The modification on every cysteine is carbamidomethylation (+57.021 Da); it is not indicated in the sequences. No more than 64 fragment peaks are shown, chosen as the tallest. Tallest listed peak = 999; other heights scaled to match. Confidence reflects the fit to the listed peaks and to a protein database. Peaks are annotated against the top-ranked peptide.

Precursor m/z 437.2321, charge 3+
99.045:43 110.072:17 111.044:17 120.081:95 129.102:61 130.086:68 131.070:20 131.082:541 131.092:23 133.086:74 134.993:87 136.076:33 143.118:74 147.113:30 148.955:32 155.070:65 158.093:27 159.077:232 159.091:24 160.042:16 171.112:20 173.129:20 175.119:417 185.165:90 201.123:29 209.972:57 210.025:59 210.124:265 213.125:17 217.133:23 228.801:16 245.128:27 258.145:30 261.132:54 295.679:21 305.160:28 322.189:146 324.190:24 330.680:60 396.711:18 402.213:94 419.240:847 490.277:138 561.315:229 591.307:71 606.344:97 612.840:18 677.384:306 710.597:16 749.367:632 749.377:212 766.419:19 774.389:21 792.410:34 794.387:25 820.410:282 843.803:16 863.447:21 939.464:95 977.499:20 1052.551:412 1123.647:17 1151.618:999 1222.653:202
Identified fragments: y1 (175.119) | y2 (322.189) | y3 (419.240) | y3²⁺ (210.124) | y4 (490.277) | y5 (561.315) | y8 (939.464) | y9 (1052.551) | y10 (1151.618) | y11 (1222.653) | b2 (159.077) | b3 (258.145) | b7 (749.377) | b8 (820.410) | y1-NH3 (158.093) | y2-NH3 (305.160) | y3-NH3 (402.213) | y7-NH3 (794.387) | a2 (131.082) | int. AV-CO (143.118) | int. AV (171.112) | int. PF-CO (217.133) | int. PF (245.128) | imm. F (120.081)
Match: SAVIQIDAAPFR with a sodium ion in place of a proton (+21.982 Da); the site is not settled
Estimated confidence: probable
Competing matches: -
Neutral mass: 1308.674 Da

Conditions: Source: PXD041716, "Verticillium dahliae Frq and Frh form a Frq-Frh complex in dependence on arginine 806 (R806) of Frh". The biological source of the sample is Verticillium dahliae JR2. The study tests whether the clock proteins Frq and Frh of the plant pathogenic fungus Verticillium dahliae form a complex, and whether this depends on arginine 806 of Frh. GFP pull-downs from strains expressing Frh-GFP or Frh(R806H)-GFP were compared with a wild-type control carrying free GFP, in three biological replicates. Sample details: strain: JR2; material: mycelium; medium: simulated xylem medium; time: 2 days; extract: GFP pull-down eluate. Digestion enzyme: trypsin. Tandem mass spectra were obtained on Q Exactive HF. Fragment m/z values are singly charged equivalents where a charge could be assigned, and as recorded otherwise.